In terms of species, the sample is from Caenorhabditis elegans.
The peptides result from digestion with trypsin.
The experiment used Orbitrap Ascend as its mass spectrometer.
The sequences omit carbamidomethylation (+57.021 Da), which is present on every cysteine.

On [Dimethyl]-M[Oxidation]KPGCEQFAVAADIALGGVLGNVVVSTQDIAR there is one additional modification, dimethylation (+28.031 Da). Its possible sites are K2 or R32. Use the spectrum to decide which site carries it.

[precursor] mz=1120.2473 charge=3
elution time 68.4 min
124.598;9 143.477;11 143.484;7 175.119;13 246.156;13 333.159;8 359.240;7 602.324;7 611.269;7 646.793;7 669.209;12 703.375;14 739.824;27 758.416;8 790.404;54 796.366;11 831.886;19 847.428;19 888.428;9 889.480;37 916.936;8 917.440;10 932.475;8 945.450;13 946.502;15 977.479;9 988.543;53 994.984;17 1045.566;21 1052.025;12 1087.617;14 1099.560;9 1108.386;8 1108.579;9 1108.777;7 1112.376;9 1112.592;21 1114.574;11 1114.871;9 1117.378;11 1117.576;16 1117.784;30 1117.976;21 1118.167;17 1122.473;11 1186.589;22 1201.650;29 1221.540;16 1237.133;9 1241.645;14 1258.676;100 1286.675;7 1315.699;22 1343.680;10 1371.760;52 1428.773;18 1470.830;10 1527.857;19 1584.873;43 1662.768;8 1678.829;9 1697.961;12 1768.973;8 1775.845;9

With the modification at K2, the peptide reads [Dimethyl]-M[Oxidation]K[Dimethyl]PGCEQFAVAADIALGGVLGNVVVSTQDIAR. Ion evidence (y7 at 790.404, y9 at 988.543 and y12 at 1258.676) fits K2, not R32.

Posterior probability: 0.85
Assignments:
  175.119 y1
  246.156 y2
  359.240 y3
  602.324 y5
  703.375 y6
  790.404 y7
  889.480 y8
  988.543 y9
  1087.617 y10
  1201.650 y11
  1258.676 y12
  1371.760 y13
  1470.830 y14
  1527.857 y15
  1584.873 y16
  1697.961 y17
  1241.645 y12-NH3
  1114.574 prec-NH3³⁺